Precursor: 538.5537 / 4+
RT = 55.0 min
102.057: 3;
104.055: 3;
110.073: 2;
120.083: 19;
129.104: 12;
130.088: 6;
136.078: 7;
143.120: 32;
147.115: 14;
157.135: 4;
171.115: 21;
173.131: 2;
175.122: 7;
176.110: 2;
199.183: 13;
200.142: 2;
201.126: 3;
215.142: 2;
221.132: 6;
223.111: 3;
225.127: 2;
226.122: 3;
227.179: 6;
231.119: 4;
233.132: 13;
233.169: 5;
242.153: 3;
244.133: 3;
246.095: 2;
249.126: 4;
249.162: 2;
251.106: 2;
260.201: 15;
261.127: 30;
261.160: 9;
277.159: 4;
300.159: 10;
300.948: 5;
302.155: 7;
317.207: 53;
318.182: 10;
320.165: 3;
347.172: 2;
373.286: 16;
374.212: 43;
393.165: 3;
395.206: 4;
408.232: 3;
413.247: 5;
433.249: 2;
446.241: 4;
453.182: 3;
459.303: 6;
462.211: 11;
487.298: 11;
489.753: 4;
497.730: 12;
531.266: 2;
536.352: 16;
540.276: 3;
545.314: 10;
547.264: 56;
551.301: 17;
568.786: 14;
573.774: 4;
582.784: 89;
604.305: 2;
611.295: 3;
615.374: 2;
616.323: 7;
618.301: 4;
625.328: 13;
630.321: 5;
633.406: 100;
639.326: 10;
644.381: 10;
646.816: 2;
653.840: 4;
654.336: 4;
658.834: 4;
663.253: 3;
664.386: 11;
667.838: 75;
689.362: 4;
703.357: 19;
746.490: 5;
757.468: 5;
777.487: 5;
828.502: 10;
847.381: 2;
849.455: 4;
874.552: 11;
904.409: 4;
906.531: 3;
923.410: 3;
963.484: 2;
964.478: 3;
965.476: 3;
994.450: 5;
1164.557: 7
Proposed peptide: AVFLSHGHEDAIGALPYLLK [99%]
Modified residues: none
Molecular formula: C101H155N25O27
Calculated mass: 2150.1524 Da
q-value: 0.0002
Protein: Ribonuclease J (rnjB, A0A1D2KR52)
Organism: Brochothrix thermosphacta
Observed mass: 2150.186 Da
Order taken from the database: A1-V2, L4-H8
Assigned peaks:
- y5, 633.406
- b11^2, 582.784
- b13^2, 667.838
- b10^2, 547.264
- y5^2, 317.207
- LPY internal, 374.212
- a2, 143.120
- PY internal, 261.127
- b2, 171.115
- immonium F, 120.083
- b14^2, 703.357
- y4, 536.352
- y3, 373.286
- y2, 260.201
- y1, 147.115
- PY-CO internal, 233.132
- LL-CO internal, 199.183
- y1-H2O, 129.104
- y8, 874.552
- LPYL internal, 487.298
- b12^2, 639.326
- b3, 318.182
- DAI internal, 300.159
- immonium Y, 136.078
- b11, 1164.557
- LL internal, 227.179
- y1-NH3, 130.088
- y6, 746.490
- b12-H2O^2, 630.321
- b8, 849.455
- YL internal, 277.159
- b11-H2O^2, 573.774
- LSHG internal, 395.206
- b9^2, 489.753
- b13-H2O^2, 658.834
- LS internal, 201.126
- immonium E, 102.057
- HEDA internal, 453.182
- AIG internal, 242.153
- immonium H, 110.073
- LS-CO internal, 173.131
- YL-CO internal, 249.162

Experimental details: Sample conditions: material: bacterial cells; medium: meat simulation medium; time: exponential growth phase. Digested with trypsin. MS2 spectra: HCD, acquired on Q Exactive HF-X.